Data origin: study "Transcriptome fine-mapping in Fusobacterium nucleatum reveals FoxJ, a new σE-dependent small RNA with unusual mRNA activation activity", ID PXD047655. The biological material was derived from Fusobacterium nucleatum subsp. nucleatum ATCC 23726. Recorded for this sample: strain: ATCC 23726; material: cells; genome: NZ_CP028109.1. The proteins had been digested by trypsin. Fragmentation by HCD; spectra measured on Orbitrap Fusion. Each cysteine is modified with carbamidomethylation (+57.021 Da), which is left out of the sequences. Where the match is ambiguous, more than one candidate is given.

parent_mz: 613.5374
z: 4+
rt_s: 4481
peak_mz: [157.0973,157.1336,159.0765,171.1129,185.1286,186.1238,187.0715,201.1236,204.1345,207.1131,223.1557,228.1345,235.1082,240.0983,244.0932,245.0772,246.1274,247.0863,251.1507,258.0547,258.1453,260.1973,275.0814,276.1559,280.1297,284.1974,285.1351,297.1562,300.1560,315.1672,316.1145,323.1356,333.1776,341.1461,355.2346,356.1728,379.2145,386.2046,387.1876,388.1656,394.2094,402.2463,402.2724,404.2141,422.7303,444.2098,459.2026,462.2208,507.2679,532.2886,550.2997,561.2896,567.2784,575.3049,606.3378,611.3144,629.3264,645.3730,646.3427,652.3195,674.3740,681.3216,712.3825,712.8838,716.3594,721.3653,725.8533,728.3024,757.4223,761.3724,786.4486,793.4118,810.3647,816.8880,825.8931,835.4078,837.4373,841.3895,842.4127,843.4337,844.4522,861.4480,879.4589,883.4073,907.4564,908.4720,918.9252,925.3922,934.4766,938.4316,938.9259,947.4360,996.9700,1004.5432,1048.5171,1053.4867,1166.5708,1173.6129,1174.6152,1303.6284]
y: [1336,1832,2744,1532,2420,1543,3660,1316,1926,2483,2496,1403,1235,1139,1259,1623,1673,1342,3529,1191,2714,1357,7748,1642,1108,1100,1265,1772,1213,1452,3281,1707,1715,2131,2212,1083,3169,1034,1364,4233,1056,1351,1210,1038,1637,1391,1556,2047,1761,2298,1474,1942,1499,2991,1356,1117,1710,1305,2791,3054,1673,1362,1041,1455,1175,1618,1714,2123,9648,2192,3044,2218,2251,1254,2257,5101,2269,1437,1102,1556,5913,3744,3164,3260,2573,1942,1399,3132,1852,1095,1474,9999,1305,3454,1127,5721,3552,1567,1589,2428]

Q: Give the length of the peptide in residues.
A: The peptide is 21 residues long.

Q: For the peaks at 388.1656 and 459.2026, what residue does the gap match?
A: The residue mass of alanine (A) is 71.0371, which matches the gap of 71.0370.

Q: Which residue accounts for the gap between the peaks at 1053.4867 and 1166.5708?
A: The observed gap, 113.0841, agrees with the residue mass of leucine or isoleucine (L/I), 113.0841.

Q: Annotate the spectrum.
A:
228.1345  AVG internal
244.0932  GAD internal
247.0863  a2
258.0547  b2-NH3
258.1453  y2-H2O
275.0814  b2
276.1559  y2
284.1974  LAV internal
316.1145  ADE internal
356.1728  AFH internal
386.2046  y3-H2O
387.1876  y3-NH3
388.1656  b3
404.2141  y3
459.2026  b4
567.2784  y4
652.3195  y10++
681.3216  y5
725.8533  y11++
761.3724  y12++
810.3647  y6
816.8880  y13-H2O++
825.8931  y13++
883.4073  y14++
918.9252  y15++
925.3922  y7
938.4316  y16-H2O++
938.9259  y16-NH3++
947.4360  y16++
996.9700  y17++
1053.4867  y8
1166.5708  y9
1303.6284  y10

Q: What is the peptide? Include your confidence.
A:
  NCLAVGADEAFHIKDENYQEK	near certain, 99%
Another precursor seems to contribute: GQLHAVDNVNFAIEEGK, 3+, precursor 614.31. Ions: y2 204.1345, y3 333.1776, y4 462.2208, b5 507.2679, y5 575.3049, b6 606.3378, y6 646.3427, b7 721.3653, y7 793.4118, b8 835.4078, y8 907.4564, b9 934.4766, b10 1048.5171